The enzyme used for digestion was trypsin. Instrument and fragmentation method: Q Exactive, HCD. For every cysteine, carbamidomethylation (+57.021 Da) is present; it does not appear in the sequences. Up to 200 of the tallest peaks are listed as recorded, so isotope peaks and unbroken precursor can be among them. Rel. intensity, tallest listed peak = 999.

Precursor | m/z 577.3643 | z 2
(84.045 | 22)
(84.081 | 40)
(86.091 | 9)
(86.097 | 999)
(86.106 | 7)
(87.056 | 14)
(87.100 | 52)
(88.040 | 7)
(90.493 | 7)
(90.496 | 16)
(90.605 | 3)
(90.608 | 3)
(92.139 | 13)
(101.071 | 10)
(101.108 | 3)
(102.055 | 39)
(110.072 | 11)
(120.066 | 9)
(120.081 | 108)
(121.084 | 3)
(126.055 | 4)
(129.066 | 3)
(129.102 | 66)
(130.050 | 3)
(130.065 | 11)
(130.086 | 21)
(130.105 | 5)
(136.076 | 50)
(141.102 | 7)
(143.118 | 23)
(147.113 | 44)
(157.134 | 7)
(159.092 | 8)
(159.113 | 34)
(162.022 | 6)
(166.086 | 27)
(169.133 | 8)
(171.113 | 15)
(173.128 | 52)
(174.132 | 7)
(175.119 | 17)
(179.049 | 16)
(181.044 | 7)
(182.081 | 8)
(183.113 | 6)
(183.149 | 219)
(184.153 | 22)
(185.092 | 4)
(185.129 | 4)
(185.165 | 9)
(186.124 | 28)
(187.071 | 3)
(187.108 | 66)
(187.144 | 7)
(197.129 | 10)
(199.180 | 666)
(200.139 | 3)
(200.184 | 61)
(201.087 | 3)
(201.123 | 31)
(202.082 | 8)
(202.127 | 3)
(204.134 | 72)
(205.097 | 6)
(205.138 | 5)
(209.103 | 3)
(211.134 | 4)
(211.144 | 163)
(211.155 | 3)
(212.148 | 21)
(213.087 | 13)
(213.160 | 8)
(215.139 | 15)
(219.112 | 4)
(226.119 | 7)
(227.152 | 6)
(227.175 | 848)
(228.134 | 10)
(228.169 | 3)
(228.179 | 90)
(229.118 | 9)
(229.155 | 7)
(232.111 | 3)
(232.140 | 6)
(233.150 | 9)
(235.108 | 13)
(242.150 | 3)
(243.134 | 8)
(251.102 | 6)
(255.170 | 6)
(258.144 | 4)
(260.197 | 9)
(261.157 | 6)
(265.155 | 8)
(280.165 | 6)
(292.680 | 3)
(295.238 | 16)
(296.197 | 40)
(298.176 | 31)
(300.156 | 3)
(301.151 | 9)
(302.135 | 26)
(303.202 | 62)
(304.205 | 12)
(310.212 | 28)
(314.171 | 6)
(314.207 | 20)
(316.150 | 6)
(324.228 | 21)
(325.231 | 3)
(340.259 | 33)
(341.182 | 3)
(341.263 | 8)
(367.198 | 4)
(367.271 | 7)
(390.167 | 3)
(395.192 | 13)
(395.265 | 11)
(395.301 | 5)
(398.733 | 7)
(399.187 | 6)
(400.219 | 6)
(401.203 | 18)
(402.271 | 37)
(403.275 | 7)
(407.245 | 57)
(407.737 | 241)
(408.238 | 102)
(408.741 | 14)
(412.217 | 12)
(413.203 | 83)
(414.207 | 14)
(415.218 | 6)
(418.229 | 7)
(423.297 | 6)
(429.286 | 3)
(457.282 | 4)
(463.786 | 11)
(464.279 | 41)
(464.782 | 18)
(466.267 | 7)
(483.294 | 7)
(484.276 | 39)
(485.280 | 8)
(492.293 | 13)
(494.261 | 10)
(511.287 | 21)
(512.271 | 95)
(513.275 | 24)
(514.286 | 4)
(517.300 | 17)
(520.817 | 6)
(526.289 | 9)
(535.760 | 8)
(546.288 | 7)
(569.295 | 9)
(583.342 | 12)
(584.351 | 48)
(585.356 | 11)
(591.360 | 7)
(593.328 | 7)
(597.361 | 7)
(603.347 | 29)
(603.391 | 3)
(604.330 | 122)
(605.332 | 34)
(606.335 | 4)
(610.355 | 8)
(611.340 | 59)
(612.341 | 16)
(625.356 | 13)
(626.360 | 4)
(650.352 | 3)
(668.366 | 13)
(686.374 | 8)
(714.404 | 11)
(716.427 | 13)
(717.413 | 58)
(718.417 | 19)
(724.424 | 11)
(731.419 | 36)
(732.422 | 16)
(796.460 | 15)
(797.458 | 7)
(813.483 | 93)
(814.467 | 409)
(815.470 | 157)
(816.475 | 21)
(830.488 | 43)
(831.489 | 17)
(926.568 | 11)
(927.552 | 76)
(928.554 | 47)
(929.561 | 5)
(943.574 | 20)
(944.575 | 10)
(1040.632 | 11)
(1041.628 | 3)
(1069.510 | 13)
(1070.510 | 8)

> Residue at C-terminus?
Residue: lysine (K).

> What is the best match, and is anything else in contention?
LLLPISN(+0.98)VVGK
Estimated probability: 99%

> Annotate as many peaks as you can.
86.10 = Imm-L/I, 227.18 = b2, 199.18 = a2, 814.47 = y8, 407.74 = y8++, 183.15 = internal LP-CO, 211.14 = internal LP, 815.47 = y8 13C, 604.33 = y6, 408.24 = y8++ 13C, 512.27 = internal PISN(+0.98)V, 228.18 = b2 13C, 413.20 = internal PISN(+0.98), 927.55 = y9, 204.13 = y2, 129.10 = y1-H2O, 187.11 = y2-NH3, 303.20 = y3, 200.18 = a2 13C, 611.34 = internal PISN(+0.98)VV, 717.41 = y7, 173.13 = internal IS-CO, 87.10 = Imm-L/I 13C, 928.55 = y9 13C, 147.11 = y1, 464.28 = y9++, 84.08 = Imm-K-NH3, 402.27 = y4, 605.33 = y6 13C, 340.26 = b3, 298.18 = internal PIS, 201.12 = internal IS, 186.12 = y2-H2O, 302.14 = internal SN(+0.98)V, 513.28 = internal PISN(+0.98)V 13C, 184.15 = internal LP-CO 13C, 212.15 = internal LP 13C, 324.23 = internal LLP, 130.09 = y1-NH3, 816.48 = y8 13C2, 718.42 = y7 13C, 401.20 = internal SN(+0.98)VV, 464.78 = y9++ 13C, 517.30 = y5, 612.34 = internal PISN(+0.98)VV 13C, 796.46 = y8-H2O, 408.74 = y8++ 13C2, 414.21 = internal PISN(+0.98) 13C, 304.21 = y3 13C, 1040.63 = y10, 341.26 = b3 13C, 174.13 = internal IS-CO 13C, 398.73 = y8-H2O++, 403.28 = y4 13C, 797.46 = y8-H2O 13C, 316.15 = internal ISN(+0.98), 314.17 = internal N(+0.98)VV, 520.82 = y10++, 415.22 = internal ISN(+0.98)V, 280.17 = internal PIS-H2O, 183.11 = internal IS-H2O, 205.14 = y2 13C, 929.56 = y9 13C2, 606.34 = y6 13C2, 101.11 = Imm-K, 1041.63 = y10 13C, 202.13 = internal IS 13C, 325.23 = internal LLP 13C

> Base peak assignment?
The peak at m/z 86.097 is Imm-L/I: the immonium ion of leucine or isoleucine.